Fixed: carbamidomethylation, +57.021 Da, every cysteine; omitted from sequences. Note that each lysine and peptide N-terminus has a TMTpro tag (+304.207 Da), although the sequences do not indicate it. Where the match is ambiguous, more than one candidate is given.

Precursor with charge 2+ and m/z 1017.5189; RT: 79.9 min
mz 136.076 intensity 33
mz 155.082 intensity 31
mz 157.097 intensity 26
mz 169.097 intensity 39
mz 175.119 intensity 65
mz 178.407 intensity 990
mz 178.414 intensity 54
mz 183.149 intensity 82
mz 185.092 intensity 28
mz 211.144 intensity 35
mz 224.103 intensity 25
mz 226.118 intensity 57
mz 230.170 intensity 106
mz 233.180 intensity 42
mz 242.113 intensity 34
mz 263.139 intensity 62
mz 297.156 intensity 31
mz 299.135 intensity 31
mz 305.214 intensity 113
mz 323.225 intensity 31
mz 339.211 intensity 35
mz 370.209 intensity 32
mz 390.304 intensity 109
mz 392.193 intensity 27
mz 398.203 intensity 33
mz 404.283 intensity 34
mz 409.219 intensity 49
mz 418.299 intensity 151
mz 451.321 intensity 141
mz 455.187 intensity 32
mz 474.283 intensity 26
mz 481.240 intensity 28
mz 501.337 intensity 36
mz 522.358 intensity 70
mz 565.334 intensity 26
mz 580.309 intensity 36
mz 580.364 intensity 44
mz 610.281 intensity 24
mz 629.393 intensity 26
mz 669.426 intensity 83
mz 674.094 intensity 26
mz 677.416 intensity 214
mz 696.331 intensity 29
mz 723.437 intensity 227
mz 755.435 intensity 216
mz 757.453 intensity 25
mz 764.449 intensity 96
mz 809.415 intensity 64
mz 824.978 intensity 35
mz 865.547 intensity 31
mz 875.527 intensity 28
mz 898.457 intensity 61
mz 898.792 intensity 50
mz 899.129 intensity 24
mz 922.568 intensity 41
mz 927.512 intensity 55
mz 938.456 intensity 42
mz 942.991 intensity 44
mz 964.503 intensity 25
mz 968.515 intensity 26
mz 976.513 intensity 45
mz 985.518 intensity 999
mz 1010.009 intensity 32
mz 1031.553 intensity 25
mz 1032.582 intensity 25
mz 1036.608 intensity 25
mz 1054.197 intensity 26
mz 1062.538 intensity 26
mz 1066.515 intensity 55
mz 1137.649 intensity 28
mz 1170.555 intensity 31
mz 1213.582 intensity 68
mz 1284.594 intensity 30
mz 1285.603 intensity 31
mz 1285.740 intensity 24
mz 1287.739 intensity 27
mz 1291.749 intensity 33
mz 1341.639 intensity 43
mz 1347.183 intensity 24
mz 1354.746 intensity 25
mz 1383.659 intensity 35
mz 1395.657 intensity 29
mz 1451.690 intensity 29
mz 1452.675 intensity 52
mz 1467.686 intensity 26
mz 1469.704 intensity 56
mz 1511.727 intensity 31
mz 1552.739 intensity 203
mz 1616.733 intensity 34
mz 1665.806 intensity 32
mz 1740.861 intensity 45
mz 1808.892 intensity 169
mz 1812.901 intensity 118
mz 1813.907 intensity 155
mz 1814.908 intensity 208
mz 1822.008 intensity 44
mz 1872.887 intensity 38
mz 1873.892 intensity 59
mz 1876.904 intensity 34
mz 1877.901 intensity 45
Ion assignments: y1+ +R at 175.119, y3+ +FS at 409.219, y6+ +SAE at 696.331, y7+ +L at 809.415, y8+ +E at 938.456, y9+ +Q at 1066.515, y10+ +F at 1213.582, y11+ +Q at 1341.639, y12+ +Q at 1469.704, y13+ +M(+15.99) at 1616.733, b1+ +I at 418.299, b2+ +M(+15.99) at 565.334, b5+ +QQF at 968.515, y3-NH3+ at 392.193, y12-H2O+ at 1451.690, y12-NH3+ at 1452.675, y13-CH4SO+ at 1552.739, b2-CH4SO+ at 501.337, b3-CH4SO+ at 629.393, b4-CH4SO+ at 757.453, b6-CH4SO+ at 1032.582, a1+ at 390.304, parent-CH4SO++ at 985.518, intact tag at 305.214
Candidate sequences: {"IM(+15.99)QQFQELSAEFSR": 0.90}
Precursor error: +1.0 ppm | Intensity explained: 32% | Bonds covered: 10 of 13 | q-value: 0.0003 | Order not shown by the fragments: S9-E11, F12-S13

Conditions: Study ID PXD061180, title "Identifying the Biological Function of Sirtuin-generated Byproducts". In terms of species, the sample is from Homo sapiens. Recorded for this sample: strain: HCT116; material: cell lysate; extract: soluble fraction after 48-58 °C heat gradient; multiplexed treatments: water control, O-acetyl-ADP-ribose, ADP-ribose, nicotinamide, NAD, AMP (1 mM each). enzyme=trypsin. MS/MS on Orbitrap Fusion Lumos, fragmentation by HCD.